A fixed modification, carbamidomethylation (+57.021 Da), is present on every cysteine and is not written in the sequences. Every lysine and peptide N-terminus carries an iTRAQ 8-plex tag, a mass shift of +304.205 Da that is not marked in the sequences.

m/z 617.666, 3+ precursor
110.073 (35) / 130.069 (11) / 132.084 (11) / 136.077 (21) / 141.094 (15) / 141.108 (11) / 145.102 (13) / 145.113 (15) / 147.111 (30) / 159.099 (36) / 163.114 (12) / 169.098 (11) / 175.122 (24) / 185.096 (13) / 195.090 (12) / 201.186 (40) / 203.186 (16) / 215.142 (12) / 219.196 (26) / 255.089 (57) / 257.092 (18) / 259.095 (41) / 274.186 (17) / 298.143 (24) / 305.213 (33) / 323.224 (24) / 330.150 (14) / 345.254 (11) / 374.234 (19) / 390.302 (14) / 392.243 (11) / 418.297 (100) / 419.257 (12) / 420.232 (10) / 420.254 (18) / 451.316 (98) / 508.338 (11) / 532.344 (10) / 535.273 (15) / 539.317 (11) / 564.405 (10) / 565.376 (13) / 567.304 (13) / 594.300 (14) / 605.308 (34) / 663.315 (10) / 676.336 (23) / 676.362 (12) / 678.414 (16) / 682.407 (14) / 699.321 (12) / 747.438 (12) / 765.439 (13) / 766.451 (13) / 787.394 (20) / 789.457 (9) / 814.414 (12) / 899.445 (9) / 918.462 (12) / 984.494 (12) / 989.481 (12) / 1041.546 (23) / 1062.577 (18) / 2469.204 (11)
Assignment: LPYSPAELAAMEVR [near certain, 99%]
Mods: only the fixed ones; Elemental formula: C76[13C]7H135N20[15N]O24S; Matched intensity: 27%; Cleavages seen: 9 of 13; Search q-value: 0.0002; Precursor neutral mass: 1849.976 Da
Peak assignments: 136.077 is Y immonium, 175.122 is y1, 274.186 is y2, 305.213 is tag ion, 390.302 is a1, 418.297 is b1, 535.273 is y10-NH3 2+, 605.308 is y5, 676.336 is y6, 678.414 is b3, 747.438 is b4-H2O, 765.439 is b4, 918.462 is y8, 1062.577 is b7

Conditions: Taxonomy: Arachis hypogaea. Experimental condition: run type: fraction series; material: shell; extract: high-pH reversed-phase peptide fraction; itraq channels: mixed treatment conditions. For digestion, trypsin was used. Instrument = TripleTOF 5600.